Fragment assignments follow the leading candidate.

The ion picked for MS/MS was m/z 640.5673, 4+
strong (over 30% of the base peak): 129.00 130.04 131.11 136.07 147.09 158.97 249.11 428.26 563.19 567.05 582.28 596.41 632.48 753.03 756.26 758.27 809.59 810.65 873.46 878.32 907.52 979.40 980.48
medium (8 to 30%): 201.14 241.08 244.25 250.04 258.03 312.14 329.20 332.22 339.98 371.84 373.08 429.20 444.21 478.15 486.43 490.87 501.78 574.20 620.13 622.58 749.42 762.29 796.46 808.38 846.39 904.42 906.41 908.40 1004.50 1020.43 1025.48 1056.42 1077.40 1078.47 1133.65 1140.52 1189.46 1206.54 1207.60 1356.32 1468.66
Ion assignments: Y immonium (136.07), a2 (249.11), y8 (979.40), y1-H2O (129.00), y7 (878.32), y1 (147.09), y8 isotope (980.48), y5 (620.13), y6 (749.42), b15++ (906.41), y10 (1206.54), b8 (1004.50), y18++ (1077.40)
Match: LYEERIAEFTTNLTEEEEKSK
ID confidence: strong, 90%
Mods: none; Theoretical neutral mass: 2558.2388 Da; Intensity explained: 29%; Bonds covered: 8 of 20; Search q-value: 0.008; Measured neutral mass: 2558.240 Da; Residues the ladder does not order: L1-E3, E4-E8, F9-T11, N12-L13, E17-S20

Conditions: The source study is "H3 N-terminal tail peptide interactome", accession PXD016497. The sample was obtained from Xenopus laevis. Sample details: material: egg extract; extract: biotinylated H3.3 N-terminal tail peptide pull-down, streptavidin beads. Protease used: trypsin. Acquisition details: instrument Orbitrap Fusion, fragmentation HCD. Fragment tolerance: 0.5 m/z.